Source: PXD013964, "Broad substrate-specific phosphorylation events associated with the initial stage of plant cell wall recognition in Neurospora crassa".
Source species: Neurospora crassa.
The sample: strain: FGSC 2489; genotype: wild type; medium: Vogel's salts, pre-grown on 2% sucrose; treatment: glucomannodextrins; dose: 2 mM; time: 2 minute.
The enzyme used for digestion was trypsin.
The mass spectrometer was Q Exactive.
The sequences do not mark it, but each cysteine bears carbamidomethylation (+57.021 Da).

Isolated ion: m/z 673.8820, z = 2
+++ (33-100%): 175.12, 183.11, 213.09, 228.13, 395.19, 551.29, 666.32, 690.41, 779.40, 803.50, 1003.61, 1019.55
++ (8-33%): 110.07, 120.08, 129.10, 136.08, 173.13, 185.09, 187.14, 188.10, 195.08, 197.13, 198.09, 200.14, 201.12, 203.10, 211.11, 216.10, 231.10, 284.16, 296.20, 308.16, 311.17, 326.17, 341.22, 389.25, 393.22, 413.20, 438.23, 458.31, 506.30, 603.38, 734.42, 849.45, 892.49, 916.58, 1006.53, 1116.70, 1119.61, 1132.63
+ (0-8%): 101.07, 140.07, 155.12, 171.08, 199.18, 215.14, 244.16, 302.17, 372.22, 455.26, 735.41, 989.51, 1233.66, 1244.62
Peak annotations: immonium F = 120.08, y1 = 175.12, a2 = 200.14, b2-NH3 = 211.11, b2 = 228.13, b3 = 341.22, b4-NH3 = 438.23, b4 = 455.26, y5 = 551.29, y6 = 666.32, y7 = 779.40, y8 = 892.49, y9-NH3 = 989.51, y9 = 1006.53, y10 = 1119.61, y11 = 1233.66
Possible peptides: {"INLNLLDSAFAR": "highly likely, 90%"}
PTMs: none
Elemental formula: C60H99N17O18
Calculated mass: 1345.7354 Da
Mass error: +10.4 ppm
Share of listed intensity explained: 37%
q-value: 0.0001
Observed mass: 1345.749 Da
Residues the ladder does not order: S8-A11